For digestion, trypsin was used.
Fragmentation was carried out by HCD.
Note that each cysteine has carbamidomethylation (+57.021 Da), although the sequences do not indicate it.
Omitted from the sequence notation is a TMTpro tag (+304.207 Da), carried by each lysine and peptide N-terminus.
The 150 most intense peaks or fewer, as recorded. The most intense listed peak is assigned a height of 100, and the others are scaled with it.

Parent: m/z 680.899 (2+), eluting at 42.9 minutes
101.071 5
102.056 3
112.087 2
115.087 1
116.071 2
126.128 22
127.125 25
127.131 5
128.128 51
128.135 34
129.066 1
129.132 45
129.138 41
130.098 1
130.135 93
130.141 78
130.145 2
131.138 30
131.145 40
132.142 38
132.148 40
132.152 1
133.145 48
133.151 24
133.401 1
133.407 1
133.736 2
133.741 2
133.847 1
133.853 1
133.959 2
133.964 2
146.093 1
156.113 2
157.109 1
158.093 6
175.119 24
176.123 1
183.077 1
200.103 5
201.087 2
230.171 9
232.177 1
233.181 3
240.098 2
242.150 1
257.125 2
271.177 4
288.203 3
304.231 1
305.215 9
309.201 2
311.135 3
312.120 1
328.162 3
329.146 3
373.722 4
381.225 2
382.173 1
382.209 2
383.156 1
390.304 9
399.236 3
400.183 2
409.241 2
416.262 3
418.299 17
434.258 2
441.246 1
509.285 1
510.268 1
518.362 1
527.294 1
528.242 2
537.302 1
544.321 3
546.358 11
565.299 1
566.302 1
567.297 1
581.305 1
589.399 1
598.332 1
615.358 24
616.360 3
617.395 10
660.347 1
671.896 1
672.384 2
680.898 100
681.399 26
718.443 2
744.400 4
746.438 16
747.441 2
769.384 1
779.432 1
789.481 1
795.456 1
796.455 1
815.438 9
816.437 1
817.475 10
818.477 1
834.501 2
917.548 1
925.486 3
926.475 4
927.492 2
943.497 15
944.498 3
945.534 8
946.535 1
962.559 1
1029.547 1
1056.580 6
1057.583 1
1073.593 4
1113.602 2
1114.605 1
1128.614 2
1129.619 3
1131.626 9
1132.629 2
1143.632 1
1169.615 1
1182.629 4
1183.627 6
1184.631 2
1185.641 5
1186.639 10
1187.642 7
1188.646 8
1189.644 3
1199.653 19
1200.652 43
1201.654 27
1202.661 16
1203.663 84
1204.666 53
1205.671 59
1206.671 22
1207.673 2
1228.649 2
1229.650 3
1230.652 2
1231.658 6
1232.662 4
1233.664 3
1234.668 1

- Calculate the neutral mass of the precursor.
  It comes to 1359.783 Da, via (m/z − 1.00728) × 2.

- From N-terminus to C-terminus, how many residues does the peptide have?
  Number of residues: 9.

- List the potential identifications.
  * LQAEAQQLR [confident]

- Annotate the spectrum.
  parent^2	680.898
tag reporter	130.135
tag reporter	130.141
tag reporter	128.128
tag reporter	133.145
tag reporter	129.132
tag reporter	129.138
tag reporter	131.145
tag reporter	132.148
tag reporter	132.142
tag reporter	128.135
tag reporter	131.138
parent^2 M+1	681.399
tag reporter	127.125
y5	615.358
tag reporter	133.151
y1	175.119
tag reporter	126.128
b1	418.299
b4	746.438
y8	943.497
b2	546.358
b5	817.475
b3	617.395
y7	815.438
a1	390.304
intact tag	305.215
b6	945.534
y1-NH3	158.093
imm(Q)	101.071
tag reporter	127.131
y6	744.400
y2-NH3	271.177
b7	1073.593
y8-NH3	926.475
y2	288.203
int. QAE	329.146
y8-H2O	925.486
y5 M+1	616.360
y3-NH3	399.236
y3	416.262
int. QAE-H2O	311.135
y8 M+1	944.498
int. AQQ	328.162
y4	544.321
imm(E)	102.056
imm(R-NH3)	112.087
parent-NH3^2	672.384
int. QAEA	400.183
a4	718.443
b4 M+1	747.441
tag reporter	130.145
y5-NH3	598.332
y7 M+1	816.437
y4-NH3	527.294
parent-H2O^2	671.896
b5 M+1	818.477
a3	589.399
a2	518.362
int. AQQL	441.246
y1 M+1	176.123
y1-H2O	157.109
tag reporter	132.152
b6 M+1	946.535
a5	789.481

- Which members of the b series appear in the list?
  b1, b2, b3, b4, b5, b6 and b7.